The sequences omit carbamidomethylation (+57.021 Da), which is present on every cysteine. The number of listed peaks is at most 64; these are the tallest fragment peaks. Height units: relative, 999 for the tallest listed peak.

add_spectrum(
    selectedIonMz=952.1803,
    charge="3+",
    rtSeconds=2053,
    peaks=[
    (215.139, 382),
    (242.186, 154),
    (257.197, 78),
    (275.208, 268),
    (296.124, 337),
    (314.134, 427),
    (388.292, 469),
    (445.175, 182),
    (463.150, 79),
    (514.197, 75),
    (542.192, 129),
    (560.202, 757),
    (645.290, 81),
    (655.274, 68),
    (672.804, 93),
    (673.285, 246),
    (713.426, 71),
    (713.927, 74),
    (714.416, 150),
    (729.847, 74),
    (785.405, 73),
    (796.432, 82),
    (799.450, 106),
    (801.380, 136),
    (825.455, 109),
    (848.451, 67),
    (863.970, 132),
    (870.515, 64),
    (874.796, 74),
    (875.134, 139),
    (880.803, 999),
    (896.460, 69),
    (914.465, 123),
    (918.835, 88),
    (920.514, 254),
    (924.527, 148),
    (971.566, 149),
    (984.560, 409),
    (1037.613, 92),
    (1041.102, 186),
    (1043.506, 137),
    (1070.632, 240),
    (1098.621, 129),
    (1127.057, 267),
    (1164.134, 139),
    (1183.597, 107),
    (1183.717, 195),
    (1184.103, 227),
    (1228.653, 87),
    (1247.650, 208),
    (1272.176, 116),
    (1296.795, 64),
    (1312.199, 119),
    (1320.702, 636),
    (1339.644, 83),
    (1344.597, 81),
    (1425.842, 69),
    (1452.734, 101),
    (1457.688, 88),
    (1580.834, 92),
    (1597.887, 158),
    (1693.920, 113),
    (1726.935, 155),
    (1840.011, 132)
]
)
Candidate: TLPSEMDIKLEGDEIIVTRPNDLKK
ID confidence: 0.99
Modified residues: none | Formula: C124H212N32O42S | Monoisotopic mass: 2853.5158 Da | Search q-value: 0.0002 | Protein: Large ribosomal subunit protein uL6 (rplF, A0AAQ2UDQ9) | Species: Roseburia intestinalis
Assigned peaks:
275.208	y2
388.292	y3
714.416	y6
870.515	y7
971.566	y8
1070.632	y9
1183.717	y10
1296.795	y11
1425.842	y12
713.426	y12^2+
1597.887	y14
799.450	y14^2+
1726.935	y15
863.970	y15^2+
1840.011	y16
920.514	y16^2+
984.560	y17^2+
1041.102	y18^2+
1098.621	y19^2+
1164.134	y20^2+
1228.653	y21^2+
1272.176	y22^2+
848.451	y22^3+
1320.702	y23^2+
880.803	y23^3+
215.139	b2
257.197	y2-H2O
1312.199	y23-NH3^2+
242.186	int(IK)
296.124	int(PSE-H2O)
314.134	int(PSE)
445.175	int(PSEM)
463.150	int(SEMD)
560.202	int(PSEMD)
673.285	int(PSEMDI)
713.927	y12^2+ 13C

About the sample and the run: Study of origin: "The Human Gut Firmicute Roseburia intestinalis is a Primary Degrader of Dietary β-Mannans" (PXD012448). The material is from Roseburia intestinalis L1-82. Conditions of this sample: strain: L1-82; genome: PRJNA30005; medium: YCFA with 0.5% acetylated galactoglucomannan; time: mid-exponential phase. Cleavage enzyme: trypsin. The mass spectrometer used was Q Exactive, with HCD as the fragmentation method.